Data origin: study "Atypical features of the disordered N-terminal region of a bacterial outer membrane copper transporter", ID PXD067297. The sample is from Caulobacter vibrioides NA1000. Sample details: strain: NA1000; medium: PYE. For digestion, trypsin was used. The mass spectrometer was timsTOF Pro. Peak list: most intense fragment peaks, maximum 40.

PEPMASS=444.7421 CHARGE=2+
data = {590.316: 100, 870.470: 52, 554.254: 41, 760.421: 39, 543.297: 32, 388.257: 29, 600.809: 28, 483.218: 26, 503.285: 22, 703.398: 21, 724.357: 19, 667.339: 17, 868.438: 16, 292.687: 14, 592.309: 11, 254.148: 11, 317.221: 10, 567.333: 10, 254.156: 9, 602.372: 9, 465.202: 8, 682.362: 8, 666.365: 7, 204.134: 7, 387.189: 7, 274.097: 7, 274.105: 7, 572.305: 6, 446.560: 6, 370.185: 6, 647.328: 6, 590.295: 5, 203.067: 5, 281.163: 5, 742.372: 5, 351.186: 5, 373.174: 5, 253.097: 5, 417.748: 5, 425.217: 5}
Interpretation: QGISDALGK
Certainty: 99%
Formula: C37H65N11O14; Precursor mass error: -1.8 ppm; Share of listed intensity explained: 59%; Organism: Caulobacter vibrioides; Precursor neutral mass: 887.470 Da
Identified fragments: internal SD 203.07, y2 204.13, internal SDA 274.11, b3-18 281.16, y3 317.22, internal GISD 373.17, internal ISDA 387.19, y4 388.26, b5-18 483.22, y5 503.29, b6-18 554.25, y6-18 572.31, y6 590.32, b7-18 667.34, y7 703.40, b8-18 724.36, b8 742.37, y8 760.42